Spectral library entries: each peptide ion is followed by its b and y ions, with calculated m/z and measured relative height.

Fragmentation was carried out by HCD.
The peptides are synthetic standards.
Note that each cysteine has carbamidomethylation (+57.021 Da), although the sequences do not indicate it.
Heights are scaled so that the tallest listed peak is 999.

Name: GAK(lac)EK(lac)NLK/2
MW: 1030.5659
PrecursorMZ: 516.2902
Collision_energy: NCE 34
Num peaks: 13
129.0659 200 b2+
147.1128 293 y1+
260.1969 140 y2+
329.1819 423 b3+
374.2398 258 y3+
452.2609 498 y6++
458.2245 89 b4+
487.7795 59 y7++
574.3559 546 y4+
658.3406 15 b5+
703.3985 999 y5+
772.3835 16 b6+
903.5146 585 y6+

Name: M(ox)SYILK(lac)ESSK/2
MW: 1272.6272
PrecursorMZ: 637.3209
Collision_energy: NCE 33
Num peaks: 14
147.1128 228 y1+
234.1448 88 y2+
235.0747 517 b2+
321.1768 261 y3+
382.2134 42 y6++
398.1380 453 b3+
438.7555 21 y7++
450.2195 292 y4+
511.2221 49 b4+
650.3356 562 y5+
763.4196 999 y6+
876.5037 680 y7+
1039.5670 365 y8+
1126.5990 169 y9+

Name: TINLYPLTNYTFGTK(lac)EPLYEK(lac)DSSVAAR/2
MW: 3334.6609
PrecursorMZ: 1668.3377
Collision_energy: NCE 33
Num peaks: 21
175.1190 158 y1+
215.1390 224 b2+
246.1561 82 y2+
317.1932 159 y3+
329.1819 999 b3+
416.2616 65 y4+
442.2660 352 b4+
503.2936 89 y5+
590.3256 507 y6+
605.3293 77 b5+
705.3526 167 y7+
905.4687 230 y8+
1013.5120 29 b17++
1034.5112 219 y9+
1197.5746 220 y10+
1310.6587 51 y11+
1407.7114 866 y12+
1536.7540 222 y13+
1736.8701 151 y14+
1837.9178 45 y15+
1894.9392 169 y16+

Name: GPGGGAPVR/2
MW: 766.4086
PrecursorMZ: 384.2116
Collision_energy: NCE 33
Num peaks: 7
155.0815 298 b2+
175.1190 230 y1+
212.1030 17 b3+
269.1244 104 b4+
326.1459 40 b5+
442.2773 202 y4+
499.2987 999 y5+

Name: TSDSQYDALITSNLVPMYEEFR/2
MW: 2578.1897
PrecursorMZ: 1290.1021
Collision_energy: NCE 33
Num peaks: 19
175.1190 487 y1+
189.0870 39 b2+
304.1139 60 b3+
322.1874 213 y2+
451.2299 83 y3+
519.2045 62 b5+
580.2725 108 y4+
682.2679 46 b6+
797.2948 86 b7+
868.3319 63 b8+
971.4291 999 y7+
981.4160 105 b9+
1070.4976 137 y8+
1094.5000 52 b10+
1384.6566 75 y11+
1485.7042 245 y12+
1598.7883 116 y13+
1711.8723 43 y14+
1782.9094 371 y15+

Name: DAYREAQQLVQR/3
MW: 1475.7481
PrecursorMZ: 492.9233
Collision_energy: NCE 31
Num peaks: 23
175.1190 826 y1+
187.0713 405 b2+
201.6266 10 y3++
303.1775 446 y2+
318.1428 50 b5++
353.6614 26 b6++
402.2459 999 y3+
417.6907 165 b7++
481.7200 73 b8++
506.2358 89 b4+
515.3300 847 y4+
564.3176 157 y9++
587.7962 14 b10++
635.2784 145 b5+
643.3886 577 y5+
645.8493 555 y10++
681.3679 79 y11++
706.3155 335 b6+
771.4471 14 y6+
834.3741 461 b7+
962.4326 143 b8+
971.5269 13 y8+
1075.5167 23 b9+

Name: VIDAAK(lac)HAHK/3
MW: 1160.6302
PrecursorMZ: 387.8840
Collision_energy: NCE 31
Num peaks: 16
147.1128 187 y1+
213.1598 143 b2+
284.1717 126 y2+
346.6956 52 y5++
355.2088 159 y3+
382.2141 179 y6++
404.2216 2 b7++
417.7327 295 y7++
470.2609 10 b5+
475.2462 999 y8++
492.2677 124 y4+
531.7881 323 y9++
692.3839 126 y5+
763.4210 173 y6+
834.4581 53 y7+
949.4850 66 y8+

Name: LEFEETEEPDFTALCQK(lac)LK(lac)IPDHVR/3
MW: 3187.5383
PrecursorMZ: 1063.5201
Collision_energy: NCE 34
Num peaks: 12
175.1190 236 y1+
243.1339 522 b2+
274.1874 46 y2+
390.2024 76 b3+
411.2463 482 y3+
519.2449 52 b4+
623.3260 999 y5+
736.4100 279 y6+
936.5261 303 y7+
1049.6102 236 y8+
1249.7263 128 y9+
1377.7849 84 y10+

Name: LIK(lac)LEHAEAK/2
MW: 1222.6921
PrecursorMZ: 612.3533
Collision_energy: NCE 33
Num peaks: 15
147.1128 184 y1+
218.1499 282 y2+
227.1754 137 b2+
418.2296 158 y4+
427.2915 260 b3+
499.2693 417 y8++
555.2885 312 y5+
555.8113 410 y9++
684.3311 355 y6+
797.4152 581 y7+
806.4771 67 b6+
877.5142 73 b7+
997.5313 999 y8+
1006.5568 121 b8+
1110.6154 68 y9+

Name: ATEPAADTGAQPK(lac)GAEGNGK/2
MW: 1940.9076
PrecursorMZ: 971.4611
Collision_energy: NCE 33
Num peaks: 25
147.1128 23 y1+
173.0921 44 b2+
204.1343 92 y2+
318.1772 42 y3+
375.1987 128 y4+
399.1874 22 b4+
470.2245 35 b5+
504.2412 111 y5+
541.2617 43 b6+
575.2784 83 y6+
632.2998 288 y7+
814.3577 23 b9+
820.8973 116 y17++
832.4159 64 y8+
885.3948 33 b10+
929.4687 999 y9+
1013.4534 36 b11+
1057.5272 48 y10+
1128.5643 42 y11+
1185.5858 184 y12+
1286.6335 189 y13+
1401.6605 157 y14+
1472.6976 80 y15+
1543.7347 23 y16+
1640.7875 54 y17+

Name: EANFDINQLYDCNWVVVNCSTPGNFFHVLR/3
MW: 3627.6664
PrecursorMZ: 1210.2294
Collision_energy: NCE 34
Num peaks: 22
175.1190 184 y1+
201.0870 88 b2+
288.2030 144 y2+
315.1299 193 b3+
387.2714 66 y3+
524.3303 90 y4+
543.7958 111 y9++
577.2253 127 b5+
671.3987 134 y5+
690.3093 53 b6+
818.4672 100 y6+
932.4108 55 b8+
932.5101 52 y7+
989.5316 56 y8+
1086.5844 999 y9+
1187.6320 104 y10+
1274.6641 182 y11+
1434.6947 128 y12+
1548.7375 368 y13+
1647.8060 253 y14+
1746.8744 160 y15+
1845.9429 55 y16+

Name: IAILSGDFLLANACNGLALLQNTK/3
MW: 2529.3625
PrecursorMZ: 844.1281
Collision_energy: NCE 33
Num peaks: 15
147.1128 261 y1+
185.1284 999 b2+
298.2125 789 b3+
362.2034 250 y3+
490.2620 540 y4+
603.3461 763 y5+
716.4301 586 y6+
787.4672 887 y7+
817.4454 477 b8+
900.5513 285 y8+
930.5295 447 b9+
957.5728 327 y9+
1071.6157 289 y10+
1231.6464 430 y11+
1416.7263 267 y13+

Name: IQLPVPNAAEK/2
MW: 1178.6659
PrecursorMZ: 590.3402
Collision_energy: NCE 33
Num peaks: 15
147.1128 96 y1+
242.1499 999 b2+
276.1554 51 y2+
315.1663 16 y6++
347.1925 32 y3+
355.2340 101 b3+
413.2269 30 y8++
418.2296 37 y4+
469.7689 22 y9++
532.2725 13 y5+
629.3253 806 y6+
728.3937 67 y7+
825.4465 798 y8+
904.5251 8 b9+
938.5306 298 y9+